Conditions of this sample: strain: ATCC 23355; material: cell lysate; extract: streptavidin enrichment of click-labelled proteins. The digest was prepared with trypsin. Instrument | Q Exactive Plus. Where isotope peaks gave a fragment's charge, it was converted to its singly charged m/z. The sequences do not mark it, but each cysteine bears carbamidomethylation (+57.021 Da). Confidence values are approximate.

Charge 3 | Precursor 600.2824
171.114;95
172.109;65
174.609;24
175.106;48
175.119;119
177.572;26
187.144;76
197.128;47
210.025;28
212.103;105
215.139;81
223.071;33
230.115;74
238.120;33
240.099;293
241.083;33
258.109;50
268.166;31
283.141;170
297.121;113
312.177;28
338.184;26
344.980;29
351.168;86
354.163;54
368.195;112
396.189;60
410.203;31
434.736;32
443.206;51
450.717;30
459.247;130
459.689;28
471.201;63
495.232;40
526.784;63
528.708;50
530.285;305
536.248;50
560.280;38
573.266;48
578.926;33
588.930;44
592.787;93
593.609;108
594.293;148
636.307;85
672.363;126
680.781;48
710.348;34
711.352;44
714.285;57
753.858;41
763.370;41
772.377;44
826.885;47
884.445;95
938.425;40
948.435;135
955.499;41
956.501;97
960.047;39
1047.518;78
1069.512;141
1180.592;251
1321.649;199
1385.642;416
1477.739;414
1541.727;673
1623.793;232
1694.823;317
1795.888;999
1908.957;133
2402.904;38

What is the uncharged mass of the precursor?
(m/z − 1.00728) × 3 = 1797.825 Da.

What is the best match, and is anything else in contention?
EQGVNSHVEM(ox)AAAFHR, 0.99

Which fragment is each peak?
y1+ 175.119, y2+ 312.177, y3+ 459.247, y4+ 530.285, y6+ 672.363, y7++ 410.203, y8+ 948.435, y9+ 1047.518, y10++ 592.787, y11++ 636.307, y12+ 1385.642, y14+ 1541.727, b2+ 258.109, y8-CH4SO+ 884.445, y12-CH4SO+ 1321.649, y14-CH4SO+ 1477.739, y15-NH3++ 826.885, b2-H2O+ 240.099, b2-NH3+ 241.083, b3-H2O+ 297.121, b4-H2O+ 396.189, a2+ 230.115

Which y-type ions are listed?
y1, y2, y3, y4, y6, y7, y8, y9, y10, y11, y12 and y14.

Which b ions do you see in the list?
b2.